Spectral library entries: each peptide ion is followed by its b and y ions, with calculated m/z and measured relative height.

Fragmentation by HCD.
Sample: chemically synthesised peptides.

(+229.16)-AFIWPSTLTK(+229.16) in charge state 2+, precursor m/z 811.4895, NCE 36
301.207 450 b1
376.276 290 y1
438.274 20 y6^2
448.276 709 b2
477.323 200 y2
561.360 779 b3
590.407 90 y3
691.455 70 y4
747.439 410 b4
778.487 90 y5
844.492 10 b5
875.540 999 y6
931.524 20 b6
1032.572 30 b7
1061.619 360 y7
1145.656 20 b8
1174.703 80 y8
1246.703 20 b9
1321.772 60 y9

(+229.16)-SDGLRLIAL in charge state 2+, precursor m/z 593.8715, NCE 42
132.102 189 y1
203.139 243 y2
317.202 149 b1
379.722 959 b5^2
432.229 716 b2
435.774 95 y8^2
436.264 243 b6^2
489.251 702 b3
492.806 243 b7^2
528.324 162 b8^2
585.408 54 y5
602.335 432 b4
755.514 999 y7
758.436 13 b5
870.541 108 y8
871.520 54 b6
984.604 27 b7

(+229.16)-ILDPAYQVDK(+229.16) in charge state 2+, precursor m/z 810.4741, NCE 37
343.254 380 b1
376.276 529 y1
456.338 190 b2
491.303 160 y2
571.365 999 b3
590.371 120 y3
668.418 20 b4
718.430 90 y4
739.455 80 b5
881.493 80 y5
902.518 50 b6
952.530 30 y6
1030.577 50 b7
1049.583 400 y7
1129.646 20 b8
1164.610 50 y8
1244.672 40 b9
1277.694 50 y9

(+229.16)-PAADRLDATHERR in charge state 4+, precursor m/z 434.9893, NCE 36
166.114 323 y2^2
175.119 999 y1
230.635 29 y3^2
299.164 59 y4^2
331.220 88 y2
349.688 29 y5^2
370.716 118 b5^2
385.207 881 y6^2
398.260 264 b2
427.258 29 b6^2
442.720 206 y7^2
460.263 59 y3
469.297 176 b3
484.772 529 b7^2
499.262 206 y8^2
520.290 118 b8^2
521.613 176 b12^3
570.814 176 b9^2
584.324 294 b4
698.369 29 y5
703.865 88 b11^2

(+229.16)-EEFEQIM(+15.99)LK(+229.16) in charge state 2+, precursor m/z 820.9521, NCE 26
359.213 659 b1
376.276 999 y1
488.255 949 b2
489.360 599 y2
635.324 420 b3
636.395 490 y3
749.479 250 y4
764.366 729 b4
877.538 390 y5
892.425 769 b5
1005.509 849 b6
1006.580 360 y6
1152.544 450 b7
1153.649 400 y7
1265.629 400 b8
1282.691 300 y8

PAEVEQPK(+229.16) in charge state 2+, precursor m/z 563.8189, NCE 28
169.097 150 b2
298.140 330 b3
376.276 80 y1
397.208 210 b4
473.328 999 y2
526.251 200 b5
601.387 210 y3
654.309 240 b6
730.430 280 y4
829.498 140 y5
958.541 40 y6